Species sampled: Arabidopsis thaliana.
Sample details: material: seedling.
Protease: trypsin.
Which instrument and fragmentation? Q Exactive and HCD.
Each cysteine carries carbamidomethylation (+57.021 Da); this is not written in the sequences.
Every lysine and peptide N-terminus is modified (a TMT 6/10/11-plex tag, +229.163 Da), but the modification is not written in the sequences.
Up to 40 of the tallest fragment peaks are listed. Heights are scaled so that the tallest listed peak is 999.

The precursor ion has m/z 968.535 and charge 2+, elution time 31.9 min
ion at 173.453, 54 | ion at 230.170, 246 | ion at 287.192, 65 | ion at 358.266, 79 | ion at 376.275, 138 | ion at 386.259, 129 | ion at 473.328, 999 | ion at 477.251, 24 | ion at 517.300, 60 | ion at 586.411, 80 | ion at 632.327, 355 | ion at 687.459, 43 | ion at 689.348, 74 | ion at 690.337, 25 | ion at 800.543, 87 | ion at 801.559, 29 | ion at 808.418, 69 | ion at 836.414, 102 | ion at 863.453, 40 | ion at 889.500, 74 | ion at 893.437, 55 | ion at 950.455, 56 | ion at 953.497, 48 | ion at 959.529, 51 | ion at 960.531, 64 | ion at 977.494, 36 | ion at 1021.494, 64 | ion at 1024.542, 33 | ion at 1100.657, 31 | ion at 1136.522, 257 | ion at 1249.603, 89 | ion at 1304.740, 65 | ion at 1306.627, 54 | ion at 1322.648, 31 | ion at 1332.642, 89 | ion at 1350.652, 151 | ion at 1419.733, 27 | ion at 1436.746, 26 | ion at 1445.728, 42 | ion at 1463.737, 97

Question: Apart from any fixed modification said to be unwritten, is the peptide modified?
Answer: Modifications to report: none.

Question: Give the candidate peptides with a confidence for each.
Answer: GVMDGFGGADLTIPK
Match confidence: 99%

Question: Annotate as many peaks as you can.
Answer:
473.33	y2
632.33	b4
1136.52	b10
230.17	tag ion
1350.65	b12
376.28	y1
386.26	b2
836.41	b6
1463.74	b13
1249.60	b11
1332.64	b12-H2O
800.54	y5
586.41	y3
358.27	a2
689.35	b5
808.42	a6
1304.74	y11
287.19	b1
1021.49	b9
517.30	b3
950.46	b8
893.44	b7
959.53	precursor-H2O++
687.46	y4
1445.73	b13-H2O
1100.66	y9

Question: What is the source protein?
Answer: At5g45170 (At5g45170, Q6NMA9), residues 351 to 365 (not unique: other genes encoding it, 4).

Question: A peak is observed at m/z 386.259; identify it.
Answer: Peak at m/z 386.259, assigned b2: the first 2 residues (GV), charge 1+.